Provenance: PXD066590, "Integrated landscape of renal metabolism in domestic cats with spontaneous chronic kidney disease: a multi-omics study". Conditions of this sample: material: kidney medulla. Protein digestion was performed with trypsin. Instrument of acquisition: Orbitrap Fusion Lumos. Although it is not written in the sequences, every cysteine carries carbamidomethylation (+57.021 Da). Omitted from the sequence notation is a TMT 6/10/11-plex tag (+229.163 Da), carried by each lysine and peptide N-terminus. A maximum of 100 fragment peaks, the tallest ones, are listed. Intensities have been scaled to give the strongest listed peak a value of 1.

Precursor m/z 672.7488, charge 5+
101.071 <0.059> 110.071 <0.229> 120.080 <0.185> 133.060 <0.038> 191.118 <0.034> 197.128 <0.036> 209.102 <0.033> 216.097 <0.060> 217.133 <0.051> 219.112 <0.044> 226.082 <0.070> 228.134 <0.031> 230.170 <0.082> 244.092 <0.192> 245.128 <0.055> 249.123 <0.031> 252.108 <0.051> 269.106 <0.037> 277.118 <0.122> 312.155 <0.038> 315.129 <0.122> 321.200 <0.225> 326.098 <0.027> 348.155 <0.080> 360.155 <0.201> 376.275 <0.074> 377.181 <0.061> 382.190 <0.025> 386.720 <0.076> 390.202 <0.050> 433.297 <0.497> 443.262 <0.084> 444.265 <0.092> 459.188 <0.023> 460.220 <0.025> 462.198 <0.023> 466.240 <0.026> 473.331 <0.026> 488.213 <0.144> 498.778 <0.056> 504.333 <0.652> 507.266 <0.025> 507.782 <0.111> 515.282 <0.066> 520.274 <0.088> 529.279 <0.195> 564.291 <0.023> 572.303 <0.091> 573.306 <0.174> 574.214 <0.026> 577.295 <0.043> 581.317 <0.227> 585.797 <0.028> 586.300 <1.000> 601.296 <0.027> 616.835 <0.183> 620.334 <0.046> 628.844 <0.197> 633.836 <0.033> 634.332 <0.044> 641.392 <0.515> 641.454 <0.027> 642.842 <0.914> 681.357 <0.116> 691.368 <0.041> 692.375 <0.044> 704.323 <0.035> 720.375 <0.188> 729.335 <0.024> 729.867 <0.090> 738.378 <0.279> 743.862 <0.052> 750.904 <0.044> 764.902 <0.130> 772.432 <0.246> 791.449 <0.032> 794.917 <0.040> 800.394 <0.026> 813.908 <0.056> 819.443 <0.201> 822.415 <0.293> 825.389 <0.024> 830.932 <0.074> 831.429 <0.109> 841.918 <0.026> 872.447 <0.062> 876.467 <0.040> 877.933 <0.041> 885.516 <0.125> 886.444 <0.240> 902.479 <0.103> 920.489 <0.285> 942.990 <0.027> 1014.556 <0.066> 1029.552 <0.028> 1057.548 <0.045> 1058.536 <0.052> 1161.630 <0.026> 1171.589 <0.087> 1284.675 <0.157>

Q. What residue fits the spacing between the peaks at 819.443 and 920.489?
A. Delta = 101.046; match: threonine (T) (residue mass 101.048).

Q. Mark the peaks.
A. y1+ +K = 376.275; y2+ +G = 433.297; y3+ +A = 504.333; y4+ +H = 641.392; y4++ = 321.200; y5+ +M = 772.432; y5++ = 386.720; y6+ +L = 885.516; y6++ = 443.262; y7+ +E = 1014.556; y7++ = 507.782; y8+ +F = 1161.630; y8++ = 581.317; y9++ +A = 616.835; y10++ +E = 681.357; y11++ +N = 738.378; y12++ +I = 794.917; b2+ +VD = 444.265; b3+ +E = 573.306; b4+ +F = 720.375; b5+ +V = 819.443; b6+ +T = 920.489; b7+ +H = 1057.548; b7++ = 529.279; b8+ +N = 1171.589; b8++ = 586.300; b9+ +L = 1284.675; b9++ = 642.842; b10++ +P = 691.368; b11++ +F = 764.902; b12++ +D = 822.415; b13++ +Q = 886.444; b14++ +I = 942.990; y7-H2O++ = 498.778; y11-NH3++ = 729.867; b6-H2O+ = 902.479; b7-H2O++ = 520.274; b8-H2O++ = 577.295; b9-H2O++ = 633.836; b9-NH3++ = 634.332; b12-NH3++ = 813.908; b13-NH3++ = 877.933; a5+ = 791.449; a7+ = 1029.552; int. AF-CO = 191.118; int. HA = 209.102; int. DQ-CO = 216.097; int. PF-CO = 217.133; int. AF = 219.112; int. NL = 228.134; int. DQ = 244.092; int. PF = 245.128; int. EF-CO = 249.123; int. HN = 252.108; int. MH = 269.106; int. EF = 277.118; int. NEA = 315.129; int. EAF = 348.155; int. PFD = 360.155; int. LMH = 382.190; int. FEL = 390.202; int. NEAF = 462.198; int. THNL = 466.240; int. PFDQ = 488.213; int. PFDQI = 601.296; imm Q = 101.071; imm H = 110.071; imm F = 120.080; cleaved tag = 230.170

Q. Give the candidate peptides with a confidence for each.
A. VDEFVTHNLPFDQINEAFELMHAGK (near certain, 99%)

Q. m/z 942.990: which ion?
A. Assignment for m/z 942.990: b14++, i.e. the first 14 residues (VDEFVTHNLPFDQI), charge 2+.